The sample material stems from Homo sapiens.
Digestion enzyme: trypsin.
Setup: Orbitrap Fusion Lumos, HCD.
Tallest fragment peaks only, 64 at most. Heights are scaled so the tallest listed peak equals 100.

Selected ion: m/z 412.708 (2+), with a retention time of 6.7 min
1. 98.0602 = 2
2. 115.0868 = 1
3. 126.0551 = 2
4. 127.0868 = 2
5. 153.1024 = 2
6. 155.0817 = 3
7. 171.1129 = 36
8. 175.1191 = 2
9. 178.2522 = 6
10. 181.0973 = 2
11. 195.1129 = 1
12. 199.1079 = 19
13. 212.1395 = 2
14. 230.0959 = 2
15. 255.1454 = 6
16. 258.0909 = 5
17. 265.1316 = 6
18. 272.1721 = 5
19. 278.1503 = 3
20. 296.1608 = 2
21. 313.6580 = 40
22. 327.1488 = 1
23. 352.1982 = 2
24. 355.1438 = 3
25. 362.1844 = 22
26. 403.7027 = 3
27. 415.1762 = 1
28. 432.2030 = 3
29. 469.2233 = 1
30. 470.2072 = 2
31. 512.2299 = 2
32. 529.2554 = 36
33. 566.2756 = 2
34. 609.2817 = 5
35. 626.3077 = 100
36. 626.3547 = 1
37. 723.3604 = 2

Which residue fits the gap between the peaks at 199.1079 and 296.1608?
Peak-to-peak difference 97.0529; matches proline (P), residue mass 97.0528.

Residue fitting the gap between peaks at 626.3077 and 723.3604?
They sit 97.0527 apart, and that matches proline (P) (residue mass 97.0528).

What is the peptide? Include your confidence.
TPPPC[+57.0215]PR - 0.99

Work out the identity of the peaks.
y(5) 626.3077, y(5)^2 313.6580, y(4) 529.2554, a(2) 171.1129, y(6)^2 362.1844, b(2) 199.1079, y(4)^2 265.1316, y(2)-17 255.1454, y(5)-17 609.2817, y(2) 272.1721, internal PC[+57.0215] 258.0909, internal PPC[+57.0215] 355.1438, prec-18^2 403.7027, y(3) 432.2030, b(3)-18 278.1503, b(3) 296.1608, y(4)-17 512.2299, y(6) 723.3604, internal PC[+57.0215]-28 230.0959, y(1) 175.1191, b(2)-18 181.0973, y(3)-17 415.1762, internal PP 195.1129